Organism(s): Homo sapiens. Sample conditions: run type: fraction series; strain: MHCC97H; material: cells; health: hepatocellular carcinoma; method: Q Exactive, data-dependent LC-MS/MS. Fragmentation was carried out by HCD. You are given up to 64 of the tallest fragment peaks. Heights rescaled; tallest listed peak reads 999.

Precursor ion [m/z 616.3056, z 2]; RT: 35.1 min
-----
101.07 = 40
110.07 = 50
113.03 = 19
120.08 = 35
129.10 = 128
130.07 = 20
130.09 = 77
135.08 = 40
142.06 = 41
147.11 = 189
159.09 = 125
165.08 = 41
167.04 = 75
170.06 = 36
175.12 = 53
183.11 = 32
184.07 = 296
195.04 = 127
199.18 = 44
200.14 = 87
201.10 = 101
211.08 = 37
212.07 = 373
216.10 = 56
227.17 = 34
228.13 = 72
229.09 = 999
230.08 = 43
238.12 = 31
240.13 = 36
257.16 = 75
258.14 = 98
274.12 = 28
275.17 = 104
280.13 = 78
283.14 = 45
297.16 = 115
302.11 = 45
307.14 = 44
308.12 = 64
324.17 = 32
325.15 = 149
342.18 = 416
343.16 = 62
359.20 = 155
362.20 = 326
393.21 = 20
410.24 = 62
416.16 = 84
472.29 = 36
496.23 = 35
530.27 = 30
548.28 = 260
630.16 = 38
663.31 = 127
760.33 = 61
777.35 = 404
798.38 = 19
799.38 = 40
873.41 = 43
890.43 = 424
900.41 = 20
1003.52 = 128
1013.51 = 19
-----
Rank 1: NNLLNDWSQK - 0.99
Molecular formula: C53H82N16O18
Calculated mass: 1230.5993 Da
Precursor error: -2.2 ppm
Explained intensity: 75%
Cleavages seen: 8 of 9
From protein: 26S proteasome non-ATPase regulatory subunit 12 (PSMD12, O00232)
Protein's organism: Homo sapiens
Observed mass: 1230.597 Da
Residues whose order the peaks leave open: none
Explained peaks: 101.07 Q immonium, 129.10 y1-H2O, 130.09 y1-NH3, 147.11 y1, 159.09 W immonium, 199.18 LL-CO internal, 200.14 NL-CO internal, 201.10 a2, 211.08 b2-H2O, 212.07 b2-NH3, 216.10 SQ internal, 227.17 LL internal, 228.13 NL internal, 229.09 b2, 230.08 ND internal, 257.16 y2-H2O, 258.14 y2-NH3, 274.12 WS internal, 275.17 y2, 302.11 DW internal, 324.17 b3-H2O, 325.15 b3-NH3, 342.18 b3, 343.16 LND internal, 362.20 y3, 416.16 NDW internal, 530.27 y4-H2O, 548.28 y4, 663.31 y5, 777.35 y6, 873.41 y7-NH3, 890.43 y7, 1003.52 y8